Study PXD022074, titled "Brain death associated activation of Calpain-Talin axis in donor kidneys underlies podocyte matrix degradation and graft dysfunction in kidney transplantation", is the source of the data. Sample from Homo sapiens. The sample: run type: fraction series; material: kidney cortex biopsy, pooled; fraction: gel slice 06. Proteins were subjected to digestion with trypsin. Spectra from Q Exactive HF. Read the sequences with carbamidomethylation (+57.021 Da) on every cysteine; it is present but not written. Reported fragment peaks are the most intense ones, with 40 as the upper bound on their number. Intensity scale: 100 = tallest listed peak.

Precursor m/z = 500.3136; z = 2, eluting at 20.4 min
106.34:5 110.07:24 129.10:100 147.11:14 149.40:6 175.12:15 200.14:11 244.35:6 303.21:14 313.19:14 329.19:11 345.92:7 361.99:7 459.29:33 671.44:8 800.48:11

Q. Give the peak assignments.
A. 147.11 is y1, 459.29 is y4, 671.44 is y6, 800.48 is y7, 200.14 is b2, 329.19 is b3, 129.10 is y1-H2O, 313.19 is internal PSK

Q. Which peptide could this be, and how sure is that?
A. AKEVLPSKK (99%)

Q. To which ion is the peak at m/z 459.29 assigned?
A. m/z 459.29 = y4; the last 4 residues (PSKK), charge 1+.

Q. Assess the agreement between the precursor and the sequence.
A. The calculated m/z equals 500.3135; accordingly, the error equals +0.2 ppm.

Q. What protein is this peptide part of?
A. FH1/FH2 domain-containing protein 1 (FHOD1, Q9Y613), residues 675 to 683.

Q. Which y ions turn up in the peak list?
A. y1, y4, y6 and y7.